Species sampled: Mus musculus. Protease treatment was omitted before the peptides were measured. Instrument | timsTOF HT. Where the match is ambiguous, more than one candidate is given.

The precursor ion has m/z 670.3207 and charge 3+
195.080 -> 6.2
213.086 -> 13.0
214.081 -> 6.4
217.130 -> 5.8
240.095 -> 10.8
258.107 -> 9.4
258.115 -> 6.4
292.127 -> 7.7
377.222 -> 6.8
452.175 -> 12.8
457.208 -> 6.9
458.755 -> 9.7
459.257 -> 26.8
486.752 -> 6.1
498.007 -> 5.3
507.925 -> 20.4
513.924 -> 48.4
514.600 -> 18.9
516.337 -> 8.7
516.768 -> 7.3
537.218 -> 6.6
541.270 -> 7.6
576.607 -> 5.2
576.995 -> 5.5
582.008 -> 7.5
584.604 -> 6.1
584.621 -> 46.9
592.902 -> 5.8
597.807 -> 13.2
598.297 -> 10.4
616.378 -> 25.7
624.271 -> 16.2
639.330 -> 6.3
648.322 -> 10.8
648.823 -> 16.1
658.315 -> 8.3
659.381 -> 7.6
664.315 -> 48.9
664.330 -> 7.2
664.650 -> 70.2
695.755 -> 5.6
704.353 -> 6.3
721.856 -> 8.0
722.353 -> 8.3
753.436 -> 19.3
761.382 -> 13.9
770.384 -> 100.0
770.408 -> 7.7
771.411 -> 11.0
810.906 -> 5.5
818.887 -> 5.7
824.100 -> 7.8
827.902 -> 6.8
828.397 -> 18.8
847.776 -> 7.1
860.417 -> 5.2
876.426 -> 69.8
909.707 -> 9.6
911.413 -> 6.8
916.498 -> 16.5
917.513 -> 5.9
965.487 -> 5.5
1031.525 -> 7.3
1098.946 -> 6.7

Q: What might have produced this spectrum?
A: QEPDPFTYDYHTLRIGG - 0.99

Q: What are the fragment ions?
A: internal PD (213.086), b2-H2O (240.095), b2 (258.107), y7^2+ (377.222), b4-H2O (452.175), internal PDPF (457.208), y8^2+ (458.755), y15^3+ (584.621), y10^2+ (597.807), y6 (616.378), internal PFTYD (624.271), y11^2+ (648.322), y11^2+ isotope (648.823), precursor-H2O^3+ (664.315), precursor-NH3^3+ (664.650), y12^2+ (721.856), y12^2+ isotope (722.353), y7 (753.436), y13-H2O^2+ (761.382), y13^2+ (770.384), y14-H2O^2+ (818.887), y14^2+ (827.902), y15^2+ (876.426), y8 (916.498), y9 (1031.525)